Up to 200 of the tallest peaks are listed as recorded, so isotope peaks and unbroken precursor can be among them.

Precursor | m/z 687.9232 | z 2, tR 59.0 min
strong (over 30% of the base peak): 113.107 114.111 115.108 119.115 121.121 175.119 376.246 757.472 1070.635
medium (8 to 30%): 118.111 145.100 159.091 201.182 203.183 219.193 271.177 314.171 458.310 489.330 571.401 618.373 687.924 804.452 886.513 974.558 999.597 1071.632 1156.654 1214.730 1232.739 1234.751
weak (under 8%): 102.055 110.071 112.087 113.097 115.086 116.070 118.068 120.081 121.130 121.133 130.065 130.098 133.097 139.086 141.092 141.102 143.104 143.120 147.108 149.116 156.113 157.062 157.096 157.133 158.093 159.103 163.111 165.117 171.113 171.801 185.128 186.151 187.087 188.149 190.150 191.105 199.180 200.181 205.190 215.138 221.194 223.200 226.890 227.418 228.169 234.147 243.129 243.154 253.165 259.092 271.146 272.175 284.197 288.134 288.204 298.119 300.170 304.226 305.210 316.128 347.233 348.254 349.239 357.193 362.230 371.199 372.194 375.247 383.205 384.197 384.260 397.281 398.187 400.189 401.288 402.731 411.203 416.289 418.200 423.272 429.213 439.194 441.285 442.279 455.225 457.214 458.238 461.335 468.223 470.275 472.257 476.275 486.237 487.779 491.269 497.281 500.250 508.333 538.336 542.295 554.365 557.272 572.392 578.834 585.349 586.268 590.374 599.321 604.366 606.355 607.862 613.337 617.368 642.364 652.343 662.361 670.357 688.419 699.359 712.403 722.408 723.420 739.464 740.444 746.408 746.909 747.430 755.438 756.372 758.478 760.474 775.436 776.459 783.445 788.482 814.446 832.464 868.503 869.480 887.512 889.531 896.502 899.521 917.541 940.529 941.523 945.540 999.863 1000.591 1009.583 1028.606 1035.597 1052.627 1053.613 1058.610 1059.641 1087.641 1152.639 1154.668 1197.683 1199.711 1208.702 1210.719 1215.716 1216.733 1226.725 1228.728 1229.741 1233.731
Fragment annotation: 175.119 [y1 +R] | 288.204 [y2 +I] | 401.288 [y3 +L] | 458.310 [y4 +G] | 571.401 [y5 +L] | 757.472 [y6 +W] | 886.513 [y7 +E] | 999.597 [y8 +L] | 376.246 [b1 +[+304.2054]-A] | 489.330 [b2 +L] | 618.373 [b3 +E] | 804.452 [b4 +W] | 917.541 [b5 +L] | 974.558 [b6 +G] | 1087.641 [b7 +L] | 158.093 [y1-NH3] | 271.177 [y2-NH3] | 384.260 [y3-NH3] | 441.285 [y4-NH3] | 554.365 [y5-NH3] | 740.444 [y6-NH3] | 868.503 [y7-H2O] | 869.480 [y7-NH3] | 899.521 [b5-H2O] | 348.254 [a1] | 461.335 [a2] | 590.374 [a3] | 776.459 [a4] | 687.924 [precursor++] | 171.113 [int(LG)] | 272.175 [int(WL-CO)] | 284.197 [int(LGL)] | 288.134 [int(EW-CO)] | 298.119 [int(EW-H2O)] | 300.170 [int(WL)] | 316.128 [int(EW)] | 357.193 [int(WLG)] | 397.281 [int(LGLI)] | 411.203 [int(LEW-H2O)] | 429.213 [int(LEW)] | 470.275 [int(WLGL)] | 486.237 [int(EWLG)] | 542.295 [int(LEWL)] | 102.055 [imm. E] | 112.087 [imm. R-NH3] | 159.091 [imm. W] | 305.210 [whole tag] | 113.107 [tag reporter] | 114.111 [tag reporter] | 115.108 [tag reporter] | 118.111 [tag reporter] | 119.115 [tag reporter] | 121.121 [tag reporter] | 688.419 [precursor++ isotope] | 758.478 [y6 isotope] | 887.512 [y7 isotope]
Peptide matches: {"[+304.2054]-ALEWLGLIR": "99%"}
Error: -1.4 ppm; Bond coverage: 8 of 8; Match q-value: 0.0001; Residues the ladder does not order: none

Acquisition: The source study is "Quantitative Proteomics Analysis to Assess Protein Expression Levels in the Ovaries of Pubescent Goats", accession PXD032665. The specimen is from Capra hircus. Proteins were cut into peptides with trypsin. For these measurements the instrument was Q Exactive HF.